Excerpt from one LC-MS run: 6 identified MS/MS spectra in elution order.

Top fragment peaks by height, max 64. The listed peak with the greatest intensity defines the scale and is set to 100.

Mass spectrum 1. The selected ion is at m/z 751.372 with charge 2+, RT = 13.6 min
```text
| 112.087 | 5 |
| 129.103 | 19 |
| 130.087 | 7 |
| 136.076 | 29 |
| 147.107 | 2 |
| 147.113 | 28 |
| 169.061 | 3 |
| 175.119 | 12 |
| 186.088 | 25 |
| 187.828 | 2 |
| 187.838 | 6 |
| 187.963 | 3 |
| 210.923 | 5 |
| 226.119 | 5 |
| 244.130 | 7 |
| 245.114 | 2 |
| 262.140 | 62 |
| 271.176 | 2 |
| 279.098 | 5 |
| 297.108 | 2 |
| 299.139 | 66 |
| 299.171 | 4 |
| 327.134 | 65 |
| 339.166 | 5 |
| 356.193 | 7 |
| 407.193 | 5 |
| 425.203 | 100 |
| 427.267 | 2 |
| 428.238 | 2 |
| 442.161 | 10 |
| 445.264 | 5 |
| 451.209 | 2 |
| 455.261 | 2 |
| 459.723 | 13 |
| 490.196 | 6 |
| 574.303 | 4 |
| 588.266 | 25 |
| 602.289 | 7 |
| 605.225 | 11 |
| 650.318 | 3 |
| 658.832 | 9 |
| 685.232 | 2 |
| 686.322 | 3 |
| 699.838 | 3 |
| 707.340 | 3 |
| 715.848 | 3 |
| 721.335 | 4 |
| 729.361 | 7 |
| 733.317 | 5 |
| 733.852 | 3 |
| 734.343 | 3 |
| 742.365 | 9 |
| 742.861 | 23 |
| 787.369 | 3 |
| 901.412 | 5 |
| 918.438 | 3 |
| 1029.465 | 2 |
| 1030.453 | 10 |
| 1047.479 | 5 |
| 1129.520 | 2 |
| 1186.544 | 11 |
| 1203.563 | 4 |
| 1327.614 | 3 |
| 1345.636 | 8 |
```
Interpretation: ANIGVENTEENRR
Reliability: almost certain
Explained peaks:
```text
| 112.087 | 5 | [immonium R-NH3]
| 129.103 | 19 | [?]
| 130.087 | 7 | [?]
| 136.076 | 29 | [?]
| 147.107 | 2 | [?]
| 147.113 | 28 | [?]
| 169.061 | 3 | [b2-NH3]
| 175.119 | 12 | [y1]
| 186.088 | 25 | [b2]
| 187.828 | 2 | [?]
| 187.838 | 6 | [?]
| 187.963 | 3 | [?]
| 210.923 | 5 | [?]
| 226.119 | 5 | [?]
| 244.130 | 7 | [?]
| 245.114 | 2 | [?]
| 262.140 | 62 | [?]
| 271.176 | 2 | [a3]
| 279.098 | 5 | [?]
| 297.108 | 2 | [?]
| 299.139 | 66 | [?]
| 299.171 | 4 | [b3]
| 327.134 | 65 | [?]
| 339.166 | 5 | [b4-NH3]
| 356.193 | 7 | [b4]
| 407.193 | 5 | [?]
| 425.203 | 100 | [?]
| 427.267 | 2 | [a5]
| 428.238 | 2 | [y3-NH3]
| 442.161 | 10 | [?]
| 445.264 | 5 | [y3]
| 451.209 | 2 | [y7-NH3 2+]
| 455.261 | 2 | [b5]
| 459.723 | 13 | [y7 2+]
| 490.196 | 6 | [?]
| 574.303 | 4 | [y4]
| 588.266 | 25 | [?]
| 602.289 | 7 | [y10 2+]
| 605.225 | 11 | [?]
| 650.318 | 3 | [y11-NH3 2+]
| 658.832 | 9 | [y11 2+]
| 685.232 | 2 | [?]
| 686.322 | 3 | [y5-NH3]
| 699.838 | 3 | [?]
| 707.340 | 3 | [y12-NH3 2+]
| 715.848 | 3 | [y12 2+]
| 721.335 | 4 | [?]
| 729.361 | 7 | [?]
| 733.317 | 5 | [?]
| 733.852 | 3 | [?]
| 734.343 | 3 | [?]
| 742.365 | 9 | [prec-H2O 2+]
| 742.861 | 23 | [prec-NH3 2+]
| 787.369 | 3 | [y6-NH3]
| 901.412 | 5 | [y7-NH3]
| 918.438 | 3 | [y7]
| 1029.465 | 2 | [y8-H2O]
| 1030.453 | 10 | [y8-NH3]
| 1047.479 | 5 | [y8]
| 1129.520 | 2 | [y9-NH3]
| 1186.544 | 11 | [y10-NH3]
| 1203.563 | 4 | [y10]
| 1327.614 | 3 | [b12]
| 1345.636 | 8 | [?]
```

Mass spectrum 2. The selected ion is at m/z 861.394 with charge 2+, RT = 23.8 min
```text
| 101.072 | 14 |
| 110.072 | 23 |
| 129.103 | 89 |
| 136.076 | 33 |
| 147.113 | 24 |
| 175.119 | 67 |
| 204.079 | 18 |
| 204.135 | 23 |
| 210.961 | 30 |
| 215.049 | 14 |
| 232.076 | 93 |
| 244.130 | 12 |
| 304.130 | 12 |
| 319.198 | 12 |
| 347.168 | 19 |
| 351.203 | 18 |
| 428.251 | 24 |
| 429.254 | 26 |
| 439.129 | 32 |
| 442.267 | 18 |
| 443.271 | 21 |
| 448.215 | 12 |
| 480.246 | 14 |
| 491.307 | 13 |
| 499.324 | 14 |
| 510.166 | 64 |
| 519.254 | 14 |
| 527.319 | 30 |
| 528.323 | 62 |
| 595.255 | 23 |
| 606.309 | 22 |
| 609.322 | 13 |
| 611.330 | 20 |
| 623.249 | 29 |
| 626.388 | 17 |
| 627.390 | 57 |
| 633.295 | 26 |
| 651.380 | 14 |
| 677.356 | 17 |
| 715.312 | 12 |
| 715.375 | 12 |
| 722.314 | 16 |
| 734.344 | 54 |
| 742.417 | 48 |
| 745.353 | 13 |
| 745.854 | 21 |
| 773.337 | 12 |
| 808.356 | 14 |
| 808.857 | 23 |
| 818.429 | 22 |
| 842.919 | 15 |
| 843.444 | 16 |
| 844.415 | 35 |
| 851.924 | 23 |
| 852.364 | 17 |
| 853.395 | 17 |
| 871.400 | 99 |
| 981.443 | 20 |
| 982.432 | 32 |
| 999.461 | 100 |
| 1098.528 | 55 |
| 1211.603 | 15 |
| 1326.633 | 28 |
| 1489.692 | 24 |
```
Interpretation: AC(cam)YDLVQHTNATGDR at M+1
Reliability: almost certain
Explained peaks:
```text
| 101.072 | 14 | [immonium Q]
| 110.072 | 23 | [immonium H]
| 129.103 | 89 | [?]
| 136.076 | 33 | [immonium Y]
| 147.113 | 24 | [?]
| 175.119 | 67 | [y1]
| 204.079 | 18 | [a2]
| 204.135 | 23 | [?]
| 210.961 | 30 | [?]
| 215.049 | 14 | [?]
| 232.076 | 93 | [b2]
| 244.130 | 12 | [?]
| 304.130 | 12 | [?]
| 319.198 | 12 | [?]
| 347.168 | 19 | [y3]
| 351.203 | 18 | [?]
| 428.251 | 24 | [?]
| 429.254 | 26 | [?]
| 439.129 | 32 | [int. C(cam)YD]
| 442.267 | 18 | [?]
| 443.271 | 21 | [?]
| 448.215 | 12 | [y4]
| 480.246 | 14 | [?]
| 491.307 | 13 | [?]
| 499.324 | 14 | [?]
| 510.166 | 64 | [b4]
| 519.254 | 14 | [y5]
| 527.319 | 30 | [?]
| 528.323 | 62 | [?]
| 595.255 | 23 | [a5]
| 606.309 | 22 | [y11 2+]
| 609.322 | 13 | [?]
| 611.330 | 20 | [?]
| 623.249 | 29 | [b5]
| 626.388 | 17 | [?]
| 627.390 | 57 | [?]
| 633.295 | 26 | [y6]
| 651.380 | 14 | [?]
| 677.356 | 17 | [?]
| 715.312 | 12 | [?]
| 715.375 | 12 | [?]
| 722.314 | 16 | [b6]
| 734.344 | 54 | [y7]
| 742.417 | 48 | [?]
| 745.353 | 13 | [y13 2+]
| 745.854 | 21 | [y13 2+ M+1]
| 773.337 | 12 | [?]
| 808.356 | 14 | [?]
| 808.857 | 23 | [?]
| 818.429 | 22 | [?]
| 842.919 | 15 | [?]
| 843.444 | 16 | [?]
| 844.415 | 35 | [?]
| 851.924 | 23 | [?]
| 852.364 | 17 | [prec-NH3 2+]
| 853.395 | 17 | [y8-H2O]
| 871.400 | 99 | [y8]
| 981.443 | 20 | [y9-H2O]
| 982.432 | 32 | [y9-NH3]
| 999.461 | 100 | [y9]
| 1098.528 | 55 | [y10]
| 1211.603 | 15 | [y11]
| 1326.633 | 28 | [y12]
| 1489.692 | 24 | [y13]
```

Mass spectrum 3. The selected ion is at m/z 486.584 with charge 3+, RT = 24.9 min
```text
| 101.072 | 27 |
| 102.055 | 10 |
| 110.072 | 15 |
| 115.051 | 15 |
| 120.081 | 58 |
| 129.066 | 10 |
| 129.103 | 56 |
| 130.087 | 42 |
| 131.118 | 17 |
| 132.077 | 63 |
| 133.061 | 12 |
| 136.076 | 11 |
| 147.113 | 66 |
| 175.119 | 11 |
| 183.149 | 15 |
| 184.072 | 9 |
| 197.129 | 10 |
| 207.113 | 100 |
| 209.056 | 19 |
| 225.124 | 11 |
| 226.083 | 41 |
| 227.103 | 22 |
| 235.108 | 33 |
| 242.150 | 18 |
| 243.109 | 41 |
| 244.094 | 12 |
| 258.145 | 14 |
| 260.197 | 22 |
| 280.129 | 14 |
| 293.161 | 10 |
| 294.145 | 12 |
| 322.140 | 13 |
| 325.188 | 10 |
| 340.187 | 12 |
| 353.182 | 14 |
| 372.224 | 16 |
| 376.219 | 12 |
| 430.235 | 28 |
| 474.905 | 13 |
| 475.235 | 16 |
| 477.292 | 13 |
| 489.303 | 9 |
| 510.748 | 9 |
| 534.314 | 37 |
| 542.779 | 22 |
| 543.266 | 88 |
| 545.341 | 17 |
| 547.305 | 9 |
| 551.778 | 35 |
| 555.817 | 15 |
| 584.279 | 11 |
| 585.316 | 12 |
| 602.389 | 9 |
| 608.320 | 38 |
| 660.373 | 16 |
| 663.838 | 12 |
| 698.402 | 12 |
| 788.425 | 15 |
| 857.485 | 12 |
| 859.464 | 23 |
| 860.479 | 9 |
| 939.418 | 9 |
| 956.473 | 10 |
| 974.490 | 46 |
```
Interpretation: NQLQDAQDRLEK
Reliability: almost certain
Explained peaks:
```text
| 101.072 | 27 | [immonium Q]
| 102.055 | 10 | [immonium E]
| 110.072 | 15 | [?]
| 115.051 | 15 | [?]
| 120.081 | 58 | [?]
| 129.066 | 10 | [?]
| 129.103 | 56 | [y1-H2O]
| 130.087 | 42 | [y1-NH3]
| 131.118 | 17 | [?]
| 132.077 | 63 | [?]
| 133.061 | 12 | [?]
| 136.076 | 11 | [?]
| 147.113 | 66 | [y1]
| 175.119 | 11 | [?]
| 183.149 | 15 | [?]
| 184.072 | 9 | [?]
| 197.129 | 10 | [?]
| 207.113 | 100 | [?]
| 209.056 | 19 | [?]
| 225.124 | 11 | [?]
| 226.083 | 41 | [b2-NH3]
| 227.103 | 22 | [?]
| 235.108 | 33 | [?]
| 242.150 | 18 | [?]
| 243.109 | 41 | [b2]
| 244.094 | 12 | [?]
| 258.145 | 14 | [y2-H2O]
| 260.197 | 22 | [?]
| 280.129 | 14 | [?]
| 293.161 | 10 | [?]
| 294.145 | 12 | [?]
| 322.140 | 13 | [?]
| 325.188 | 10 | [?]
| 340.187 | 12 | [?]
| 353.182 | 14 | [?]
| 372.224 | 16 | [?]
| 376.219 | 12 | [?]
| 430.235 | 28 | [y7 2+]
| 474.905 | 13 | [?]
| 475.235 | 16 | [?]
| 477.292 | 13 | [?]
| 489.303 | 9 | [?]
| 510.748 | 9 | [?]
| 534.314 | 37 | [?]
| 542.779 | 22 | [?]
| 543.266 | 88 | [y9-NH3 2+]
| 545.341 | 17 | [y4]
| 547.305 | 9 | [?]
| 551.778 | 35 | [y9 2+]
| 555.817 | 15 | [?]
| 584.279 | 11 | [?]
| 585.316 | 12 | [?]
| 602.389 | 9 | [?]
| 608.320 | 38 | [y10 2+]
| 660.373 | 16 | [y5]
| 663.838 | 12 | [y11-NH3 2+]
| 698.402 | 12 | [?]
| 788.425 | 15 | [y6]
| 857.485 | 12 | [?]
| 859.464 | 23 | [y7]
| 860.479 | 9 | [?]
| 939.418 | 9 | [?]
| 956.473 | 10 | [y8-H2O]
| 974.490 | 46 | [y8]
```

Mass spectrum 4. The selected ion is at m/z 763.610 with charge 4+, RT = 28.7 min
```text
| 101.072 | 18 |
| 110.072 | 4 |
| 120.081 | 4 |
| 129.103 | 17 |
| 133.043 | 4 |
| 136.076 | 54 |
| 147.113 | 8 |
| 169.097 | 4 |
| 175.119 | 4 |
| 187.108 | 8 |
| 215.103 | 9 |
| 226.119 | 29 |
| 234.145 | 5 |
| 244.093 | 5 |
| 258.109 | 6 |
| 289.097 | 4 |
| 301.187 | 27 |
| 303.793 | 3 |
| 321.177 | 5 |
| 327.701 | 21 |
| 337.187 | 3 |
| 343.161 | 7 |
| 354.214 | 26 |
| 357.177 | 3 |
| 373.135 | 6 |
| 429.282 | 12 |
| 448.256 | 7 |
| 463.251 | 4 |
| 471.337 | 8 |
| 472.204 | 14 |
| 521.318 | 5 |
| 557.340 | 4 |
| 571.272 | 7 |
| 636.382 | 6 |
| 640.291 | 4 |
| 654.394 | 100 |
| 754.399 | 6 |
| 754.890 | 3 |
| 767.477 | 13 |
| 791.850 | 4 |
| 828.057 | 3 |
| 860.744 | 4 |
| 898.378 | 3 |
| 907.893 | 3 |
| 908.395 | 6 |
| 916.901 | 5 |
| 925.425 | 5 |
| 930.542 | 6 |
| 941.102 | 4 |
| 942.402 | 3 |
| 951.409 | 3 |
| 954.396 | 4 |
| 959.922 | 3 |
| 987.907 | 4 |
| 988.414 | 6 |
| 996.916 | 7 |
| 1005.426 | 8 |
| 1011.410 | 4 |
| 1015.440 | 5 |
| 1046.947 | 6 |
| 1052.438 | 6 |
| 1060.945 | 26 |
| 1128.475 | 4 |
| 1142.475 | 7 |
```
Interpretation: VDQEVSVKDNDDHTYSC(cam)QYLPQKPGK at M+1
Reliability: almost certain
Explained peaks:
```text
| 101.072 | 18 | [immonium Q]
| 110.072 | 4 | [immonium H]
| 120.081 | 4 | [?]
| 129.103 | 17 | [y1-H2O]
| 133.043 | 4 | [immonium C(cam)]
| 136.076 | 54 | [immonium Y]
| 147.113 | 8 | [y1]
| 169.097 | 4 | [?]
| 175.119 | 4 | [?]
| 187.108 | 8 | [a2]
| 215.103 | 9 | [b2]
| 226.119 | 29 | [int. PQ]
| 234.145 | 5 | [?]
| 244.093 | 5 | [int. DQ]
| 258.109 | 6 | [int. QE]
| 289.097 | 4 | [int. C(cam)Q]
| 301.187 | 27 | [y3]
| 303.793 | 3 | [?]
| 321.177 | 5 | [?]
| 327.701 | 21 | [y6 2+]
| 337.187 | 3 | [?]
| 343.161 | 7 | [b3]
| 354.214 | 26 | [int. PQK]
| 357.177 | 3 | [int. QEV]
| 373.135 | 6 | [int. DQE]
| 429.282 | 12 | [y4]
| 448.256 | 7 | [?]
| 463.251 | 4 | [?]
| 471.337 | 8 | [?]
| 472.204 | 14 | [b4]
| 521.318 | 5 | [?]
| 557.340 | 4 | [y5]
| 571.272 | 7 | [b5]
| 636.382 | 6 | [?]
| 640.291 | 4 | [b6-H2O]
| 654.394 | 100 | [y6]
| 754.399 | 6 | [?]
| 754.890 | 3 | [?]
| 767.477 | 13 | [y7]
| 791.850 | 4 | [b14 2+]
| 828.057 | 3 | [?]
| 860.744 | 4 | [?]
| 898.378 | 3 | [?]
| 907.893 | 3 | [b16-H2O 2+]
| 908.395 | 6 | [b16-NH3 2+]
| 916.901 | 5 | [b16 2+]
| 925.425 | 5 | [?]
| 930.542 | 6 | [y8]
| 941.102 | 4 | [?]
| 942.402 | 3 | [?]
| 951.409 | 3 | [?]
| 954.396 | 4 | [?]
| 959.922 | 3 | [?]
| 987.907 | 4 | [b17-H2O 2+]
| 988.414 | 6 | [b17-H2O 2+ M+1]
| 996.916 | 7 | [b17 2+]
| 1005.426 | 8 | [?]
| 1011.410 | 4 | [?]
| 1015.440 | 5 | [?]
| 1046.947 | 6 | [?]
| 1052.438 | 6 | [b18-NH3 2+]
| 1060.945 | 26 | [b18 2+]
| 1128.475 | 4 | [?]
| 1142.475 | 7 | [b19 2+]
```

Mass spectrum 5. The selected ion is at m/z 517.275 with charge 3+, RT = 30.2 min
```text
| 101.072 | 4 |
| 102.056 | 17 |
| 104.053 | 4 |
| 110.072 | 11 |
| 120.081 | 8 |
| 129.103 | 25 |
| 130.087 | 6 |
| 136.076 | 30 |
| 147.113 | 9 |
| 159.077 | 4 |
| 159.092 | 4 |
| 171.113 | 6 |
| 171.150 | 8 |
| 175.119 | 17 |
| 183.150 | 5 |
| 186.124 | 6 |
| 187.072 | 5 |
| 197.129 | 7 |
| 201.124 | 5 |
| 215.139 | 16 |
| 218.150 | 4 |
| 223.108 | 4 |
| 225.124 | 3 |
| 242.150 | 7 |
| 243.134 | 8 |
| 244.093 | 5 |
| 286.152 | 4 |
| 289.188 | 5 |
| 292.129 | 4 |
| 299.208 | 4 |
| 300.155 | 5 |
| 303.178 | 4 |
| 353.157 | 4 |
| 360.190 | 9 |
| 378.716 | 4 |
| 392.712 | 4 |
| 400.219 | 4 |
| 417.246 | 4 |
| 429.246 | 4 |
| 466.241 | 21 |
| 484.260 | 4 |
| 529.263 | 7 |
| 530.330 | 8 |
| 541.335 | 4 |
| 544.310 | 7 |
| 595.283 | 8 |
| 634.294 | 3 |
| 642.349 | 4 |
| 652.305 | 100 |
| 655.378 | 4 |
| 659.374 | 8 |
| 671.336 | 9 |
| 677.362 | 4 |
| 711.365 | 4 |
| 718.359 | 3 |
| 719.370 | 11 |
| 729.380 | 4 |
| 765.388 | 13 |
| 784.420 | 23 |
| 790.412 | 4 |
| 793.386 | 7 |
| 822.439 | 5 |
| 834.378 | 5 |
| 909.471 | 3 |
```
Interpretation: IGKLENEIGEYQR at M+1
Reliability: almost certain
Explained peaks:
```text
| 101.072 | 4 | [immonium Q]
| 102.056 | 17 | [immonium E]
| 104.053 | 4 | [?]
| 110.072 | 11 | [?]
| 120.081 | 8 | [?]
| 129.103 | 25 | [?]
| 130.087 | 6 | [?]
| 136.076 | 30 | [immonium Y]
| 147.113 | 9 | [?]
| 159.077 | 4 | [int. GE-CO]
| 159.092 | 4 | [?]
| 171.113 | 6 | [b2]
| 171.150 | 8 | [?]
| 175.119 | 17 | [y1]
| 183.150 | 5 | [?]
| 186.124 | 6 | [int. GK]
| 187.072 | 5 | [int. GE]
| 197.129 | 7 | [?]
| 201.124 | 5 | [?]
| 215.139 | 16 | [int. LE-CO]
| 218.150 | 4 | [?]
| 223.108 | 4 | [?]
| 225.124 | 3 | [int. LE-H2O]
| 242.150 | 7 | [?]
| 243.134 | 8 | [int. LE]
| 244.093 | 5 | [int. EN]
| 286.152 | 4 | [y2-NH3]
| 289.188 | 5 | [?]
| 292.129 | 4 | [int. YQ]
| 299.208 | 4 | [b3]
| 300.155 | 5 | [int. EIG]
| 303.178 | 4 | [y2]
| 353.157 | 4 | [?]
| 360.190 | 9 | [?]
| 378.716 | 4 | [?]
| 392.712 | 4 | [b7 2+]
| 400.219 | 4 | [?]
| 417.246 | 4 | [?]
| 429.246 | 4 | [?]
| 466.241 | 21 | [y3]
| 484.260 | 4 | [?]
| 529.263 | 7 | [?]
| 530.330 | 8 | [?]
| 541.335 | 4 | [b5]
| 544.310 | 7 | [?]
| 595.283 | 8 | [y4]
| 634.294 | 3 | [y5-H2O]
| 642.349 | 4 | [?]
| 652.305 | 100 | [y5]
| 655.378 | 4 | [b6]
| 659.374 | 8 | [?]
| 671.336 | 9 | [?]
| 677.362 | 4 | [?]
| 711.365 | 4 | [?]
| 718.359 | 3 | [y12 2+]
| 719.370 | 11 | [?]
| 729.380 | 4 | [?]
| 765.388 | 13 | [y6]
| 784.420 | 23 | [b7]
| 790.412 | 4 | [?]
| 793.386 | 7 | [?]
| 822.439 | 5 | [?]
| 834.378 | 5 | [?]
| 909.471 | 3 | [?]
```

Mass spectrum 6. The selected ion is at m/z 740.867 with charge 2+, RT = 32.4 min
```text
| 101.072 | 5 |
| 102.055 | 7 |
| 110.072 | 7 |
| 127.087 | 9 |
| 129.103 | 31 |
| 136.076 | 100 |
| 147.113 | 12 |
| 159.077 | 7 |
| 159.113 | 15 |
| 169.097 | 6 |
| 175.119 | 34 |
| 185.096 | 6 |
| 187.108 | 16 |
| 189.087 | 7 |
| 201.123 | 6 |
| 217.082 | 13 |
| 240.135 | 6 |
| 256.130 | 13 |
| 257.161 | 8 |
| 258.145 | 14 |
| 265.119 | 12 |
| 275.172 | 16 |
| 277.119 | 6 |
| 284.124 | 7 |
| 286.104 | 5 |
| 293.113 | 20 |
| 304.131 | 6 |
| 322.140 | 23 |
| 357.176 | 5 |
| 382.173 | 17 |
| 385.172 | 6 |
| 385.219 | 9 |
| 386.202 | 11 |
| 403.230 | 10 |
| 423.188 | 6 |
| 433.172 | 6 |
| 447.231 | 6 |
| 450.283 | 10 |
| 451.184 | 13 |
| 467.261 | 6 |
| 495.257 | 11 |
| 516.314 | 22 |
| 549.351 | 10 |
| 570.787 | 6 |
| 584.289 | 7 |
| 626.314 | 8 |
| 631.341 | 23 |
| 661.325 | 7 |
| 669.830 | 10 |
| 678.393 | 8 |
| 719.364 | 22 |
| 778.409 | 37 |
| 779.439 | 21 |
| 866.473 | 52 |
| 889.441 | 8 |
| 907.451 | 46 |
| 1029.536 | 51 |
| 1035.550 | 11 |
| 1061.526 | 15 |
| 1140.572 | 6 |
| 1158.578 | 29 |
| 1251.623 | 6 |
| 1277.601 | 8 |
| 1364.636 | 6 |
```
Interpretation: TGYEYSTEVFKR at M+1
Reliability: highly likely
Explained peaks:
```text
| 101.072 | 5 | [?]
| 102.055 | 7 | [immonium E]
| 110.072 | 7 | [?]
| 127.087 | 9 | [?]
| 129.103 | 31 | [?]
| 136.076 | 100 | [immonium Y]
| 147.113 | 12 | [?]
| 159.077 | 7 | [b2]
| 159.113 | 15 | [?]
| 169.097 | 6 | [?]
| 175.119 | 34 | [y1]
| 185.096 | 6 | [?]
| 187.108 | 16 | [?]
| 189.087 | 7 | [int. ST]
| 201.123 | 6 | [?]
| 217.082 | 13 | [?]
| 240.135 | 6 | [?]
| 256.130 | 13 | [?]
| 257.161 | 8 | [?]
| 258.145 | 14 | [?]
| 265.119 | 12 | [int. YE-CO]
| 275.172 | 16 | [?]
| 277.119 | 6 | [?]
| 284.124 | 7 | [?]
| 286.104 | 5 | [?]
| 293.113 | 20 | [int. YE]
| 304.131 | 6 | [b3-H2O]
| 322.140 | 23 | [b3]
| 357.176 | 5 | [?]
| 382.173 | 17 | [?]
| 385.172 | 6 | [?]
| 385.219 | 9 | [?]
| 386.202 | 11 | [?]
| 403.230 | 10 | [?]
| 423.188 | 6 | [a4]
| 433.172 | 6 | [b4-H2O]
| 447.231 | 6 | [?]
| 450.283 | 10 | [y3]
| 451.184 | 13 | [b4]
| 467.261 | 6 | [?]
| 495.257 | 11 | [?]
| 516.314 | 22 | [?]
| 549.351 | 10 | [y4]
| 570.787 | 6 | [y9-H2O 2+]
| 584.289 | 7 | [?]
| 626.314 | 8 | [?]
| 631.341 | 23 | [?]
| 661.325 | 7 | [y10 2+]
| 669.830 | 10 | [?]
| 678.393 | 8 | [y5]
| 719.364 | 22 | [?]
| 778.409 | 37 | [?]
| 779.439 | 21 | [y6]
| 866.473 | 52 | [y7]
| 889.441 | 8 | [?]
| 907.451 | 46 | [?]
| 1029.536 | 51 | [y8]
| 1035.550 | 11 | [?]
| 1061.526 | 15 | [?]
| 1140.572 | 6 | [y9-H2O]
| 1158.578 | 29 | [y9]
| 1251.623 | 6 | [?]
| 1277.601 | 8 | [?]
| 1364.636 | 6 | [?]
```

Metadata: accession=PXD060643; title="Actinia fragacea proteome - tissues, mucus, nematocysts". Sample: Actinia fragacea. Proteome survey of the sea anemone Actinia fragacea, comparing the venomous nematocyst extract with four tissues (acrorhagi, tentacles, mesenteric filaments, column) and mucus secretion. Nematocysts were isolated from pooled tentacles of specimen batches, and tissues and mucus were dissected from three specimens, to catalogue toxins, antimicrobial peptides and other bioactive proteins. Sample conditions: extract: SDT buffer protein extract, trypsin digest. The protease used was trypsin. MS instrument: Q Exactive HF | fragmentation: HCD.